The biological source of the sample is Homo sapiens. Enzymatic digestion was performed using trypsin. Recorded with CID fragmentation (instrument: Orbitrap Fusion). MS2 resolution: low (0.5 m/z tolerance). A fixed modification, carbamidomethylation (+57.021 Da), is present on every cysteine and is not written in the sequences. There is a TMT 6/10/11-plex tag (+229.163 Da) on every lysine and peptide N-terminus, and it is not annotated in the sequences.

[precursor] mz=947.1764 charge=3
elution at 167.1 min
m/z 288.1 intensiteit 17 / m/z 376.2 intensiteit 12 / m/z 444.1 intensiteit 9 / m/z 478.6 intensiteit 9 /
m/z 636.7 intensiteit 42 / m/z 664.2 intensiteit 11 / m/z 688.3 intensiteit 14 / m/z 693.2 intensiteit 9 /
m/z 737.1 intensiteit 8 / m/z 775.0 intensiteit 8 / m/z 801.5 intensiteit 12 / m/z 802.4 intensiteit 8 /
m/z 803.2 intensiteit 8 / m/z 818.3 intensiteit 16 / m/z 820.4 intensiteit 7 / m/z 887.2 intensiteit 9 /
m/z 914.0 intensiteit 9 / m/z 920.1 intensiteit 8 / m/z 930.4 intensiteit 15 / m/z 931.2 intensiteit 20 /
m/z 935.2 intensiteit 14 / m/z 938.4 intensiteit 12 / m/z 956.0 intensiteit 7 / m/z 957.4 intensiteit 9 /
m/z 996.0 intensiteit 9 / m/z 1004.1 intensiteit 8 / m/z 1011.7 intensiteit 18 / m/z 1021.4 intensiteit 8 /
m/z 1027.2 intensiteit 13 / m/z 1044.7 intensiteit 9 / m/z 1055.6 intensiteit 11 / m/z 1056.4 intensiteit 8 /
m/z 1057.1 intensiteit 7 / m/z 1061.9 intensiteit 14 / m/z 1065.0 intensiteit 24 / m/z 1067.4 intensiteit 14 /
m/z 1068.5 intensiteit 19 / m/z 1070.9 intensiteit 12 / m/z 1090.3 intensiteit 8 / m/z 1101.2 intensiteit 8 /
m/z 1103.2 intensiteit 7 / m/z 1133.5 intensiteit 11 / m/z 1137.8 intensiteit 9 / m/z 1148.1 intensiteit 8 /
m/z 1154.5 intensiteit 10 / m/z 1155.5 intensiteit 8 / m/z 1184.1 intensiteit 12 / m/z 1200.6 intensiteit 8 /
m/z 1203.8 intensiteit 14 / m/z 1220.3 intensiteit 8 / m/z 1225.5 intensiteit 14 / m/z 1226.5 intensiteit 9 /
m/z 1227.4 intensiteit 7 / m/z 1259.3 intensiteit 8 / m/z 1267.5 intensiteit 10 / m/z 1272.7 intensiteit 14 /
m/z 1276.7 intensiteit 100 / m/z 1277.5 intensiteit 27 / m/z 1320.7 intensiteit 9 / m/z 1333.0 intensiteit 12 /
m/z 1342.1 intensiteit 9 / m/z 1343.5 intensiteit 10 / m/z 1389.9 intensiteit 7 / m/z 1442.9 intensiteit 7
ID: EETVLATVQALQTASHLSQQ(deam)ADLR
Posterior probability: 45%
Close rivals: EETVLATVQALQTASHLSQ(deam)QADLR, probability 35%; EETVLATVQALQ(deam)TASHLSQQADLR, probability 5%
These differ only in where the modification sits.
Protein's organism: Homo sapiens
Neutral mass: 2838.507 Da
Fragment ions for the first candidate:
1276.7	b22^2+
636.7	b10^2+
1068.5	y9
1011.7	b17^2+
288.1	y2
818.3	y7
688.3	b4
801.5	b5
1184.1	b20^2+
1333.0	b23^2+
664.2	y12^2+
1226.5	y11
802.4	b5 iso1
1155.5	y10
1200.6	b9
820.4	y15^2+
1227.4	y11 iso1